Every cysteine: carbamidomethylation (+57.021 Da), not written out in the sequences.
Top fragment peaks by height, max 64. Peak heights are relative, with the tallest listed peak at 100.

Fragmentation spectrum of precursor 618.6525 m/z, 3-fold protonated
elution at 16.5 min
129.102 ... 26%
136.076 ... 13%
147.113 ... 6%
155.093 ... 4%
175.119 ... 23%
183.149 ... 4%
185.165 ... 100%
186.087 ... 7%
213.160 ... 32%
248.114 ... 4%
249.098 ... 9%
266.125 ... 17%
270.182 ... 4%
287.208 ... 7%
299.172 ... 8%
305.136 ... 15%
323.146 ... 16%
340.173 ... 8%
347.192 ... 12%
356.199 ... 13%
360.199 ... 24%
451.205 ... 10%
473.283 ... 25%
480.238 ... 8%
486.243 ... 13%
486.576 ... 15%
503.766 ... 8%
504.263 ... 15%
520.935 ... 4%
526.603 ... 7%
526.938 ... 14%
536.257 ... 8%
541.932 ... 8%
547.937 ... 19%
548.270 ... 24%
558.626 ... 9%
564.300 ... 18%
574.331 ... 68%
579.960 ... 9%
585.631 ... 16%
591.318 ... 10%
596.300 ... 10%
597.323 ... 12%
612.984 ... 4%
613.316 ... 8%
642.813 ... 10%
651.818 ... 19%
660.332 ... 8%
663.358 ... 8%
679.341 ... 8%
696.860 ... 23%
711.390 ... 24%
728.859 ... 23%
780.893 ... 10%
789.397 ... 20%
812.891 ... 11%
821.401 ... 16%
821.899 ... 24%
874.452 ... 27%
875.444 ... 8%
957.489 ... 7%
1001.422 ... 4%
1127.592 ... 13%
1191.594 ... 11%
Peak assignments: 175.119 = y1; 360.199 = y3; 473.283 = y4; 574.331 = y5; 711.390 = y6; 356.199 = y6^2; 874.452 = y7; 1191.594 = y10; 596.300 = y10^2; 660.332 = y11^2; 728.859 = y12^2; 821.401 = y14^2; 547.937 = y14^3; 585.631 = y15^3; 213.160 = b2; 270.182 = b3; 663.358 = b6; 347.192 = y6-H2O^2; 957.489 = y8-CH4SO; 1127.592 = y10-CH4SO; 564.300 = y10-CH4SO^2; 651.818 = y11-NH3^2; 696.860 = y12-CH4SO^2; 789.397 = y14-CH4SO^2; 812.891 = y14-NH3^2; 185.165 = a2; 597.323 = p-CH4SO^3; 612.984 = p-NH3^3; 186.087 = int GQ; 266.125 = int QH; 299.172 = int IGQ; 323.146 = int GQH; 451.205 = int GQHQ; 136.076 = imm. Y; 548.270 = y14^3 isotope; 613.316 = p-NH3^3 isotope; 821.899 = y14^2 isotope
Likeliest peptide: VIGQHQGLM[Oxidation]YHTLGQR 99%
Modified residues: oxidation on M9
Calculated monoisotopic mass: 1852.9366 Da
Mass error: -0.5 ppm
Explained intensity: 74%
Bond coverage: 12 of 15
Source protein: tRNA-specific 2-thiouridylase MnmA (trmU, B6EIL2)
Position in protein: 236-251

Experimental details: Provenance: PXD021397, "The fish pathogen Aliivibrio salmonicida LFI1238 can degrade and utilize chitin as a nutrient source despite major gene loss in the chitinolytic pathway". The biological material was derived from Aliivibrio salmonicida LFI1238. Experimental condition: strain: LFI1238; medium: minimal medium with 1% beta-chitin as sole carbon source; time: mid-exponential phase. The proteins had been digested by trypsin. MS instrument: Q Exactive | fragmentation: HCD.